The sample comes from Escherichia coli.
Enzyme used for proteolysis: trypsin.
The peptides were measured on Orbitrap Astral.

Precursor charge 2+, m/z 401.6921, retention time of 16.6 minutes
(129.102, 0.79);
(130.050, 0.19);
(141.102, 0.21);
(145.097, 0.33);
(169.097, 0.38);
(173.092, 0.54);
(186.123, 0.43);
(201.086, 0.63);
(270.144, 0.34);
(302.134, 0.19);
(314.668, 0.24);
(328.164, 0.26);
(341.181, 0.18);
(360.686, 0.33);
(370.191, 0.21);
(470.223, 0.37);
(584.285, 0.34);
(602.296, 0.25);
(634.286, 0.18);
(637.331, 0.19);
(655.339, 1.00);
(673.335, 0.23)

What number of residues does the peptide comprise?
Its length is 8 residues.

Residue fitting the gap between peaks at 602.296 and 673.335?
The residue mass of alanine (A) is 71.037, which matches the gap of 71.039.

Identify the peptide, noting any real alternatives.
GKM(ox)PATAE(-h2o), probability 90%

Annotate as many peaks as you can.
130.050: y1 | 201.086: y2 | 302.134: y3 | 470.223: y5 | 186.123: b2 | 602.296: b6 | 673.335: b7 | 169.097: b2-NH3 | 584.285: b6-H2O | 328.164: b7-H2O 2+ | 145.097: int AT-CO | 173.092: int AT | 270.144: int PAT | 341.181: int PATA

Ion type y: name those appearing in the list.
y1, y2, y3 and y5.